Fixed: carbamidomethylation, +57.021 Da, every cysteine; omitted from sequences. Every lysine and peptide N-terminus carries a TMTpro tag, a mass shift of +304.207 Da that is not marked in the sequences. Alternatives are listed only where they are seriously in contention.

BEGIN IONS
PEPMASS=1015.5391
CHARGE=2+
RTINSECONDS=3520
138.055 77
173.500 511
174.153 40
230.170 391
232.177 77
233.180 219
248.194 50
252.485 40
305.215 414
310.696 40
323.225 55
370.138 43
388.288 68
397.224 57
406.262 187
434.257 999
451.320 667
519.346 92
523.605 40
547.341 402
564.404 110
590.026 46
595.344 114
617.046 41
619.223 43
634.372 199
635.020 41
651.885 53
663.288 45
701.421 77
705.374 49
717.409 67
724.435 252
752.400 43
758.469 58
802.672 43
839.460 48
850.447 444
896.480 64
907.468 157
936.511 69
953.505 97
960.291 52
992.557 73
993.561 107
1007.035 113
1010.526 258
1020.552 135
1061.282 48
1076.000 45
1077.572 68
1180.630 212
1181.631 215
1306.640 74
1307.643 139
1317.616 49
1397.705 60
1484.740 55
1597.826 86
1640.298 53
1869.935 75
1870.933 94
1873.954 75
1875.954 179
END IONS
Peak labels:
305.215 → whole tag
406.262 → a1
434.257 → b1
451.320 → y1
519.346 → a2
547.341 → b2
564.404 → y2
634.372 → b3
717.409 → b4-18
724.435 → y3
839.460 → y4
850.447 → b5
896.480 → y5
907.468 → b6
953.505 → y6
992.557 → a7
1007.035 → precursor-17^2
1010.526 → y7
1020.552 → b7
1077.572 → b8
1180.630 → y9
1181.631 → y9 iso1
1306.640 → b11
Best candidate: EISTDGLGGGDCLK, probability 0.99
Modified residues: only the fixed ones
Formula: C73[13C]14H146N18[15N]4O30S
Calculated monoisotopic mass: 2029.0647 Da
Share of listed intensity explained: 60%
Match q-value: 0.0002
Source protein: 1-acyl-sn-glycerol-3-phosphate acyltransferase (Agpat1, F7EQT9)
Protein positions: 345-358
Observed mass: 2029.064 Da
Residues whose order the peaks leave open: T4-D5

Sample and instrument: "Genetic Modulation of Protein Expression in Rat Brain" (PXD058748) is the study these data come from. The specimen is from Rattus norvegicus. Conditions of this sample: material: whole brain. Proteolytic enzyme: trypsin. Instrument and fragmentation method: Orbitrap Fusion, HCD.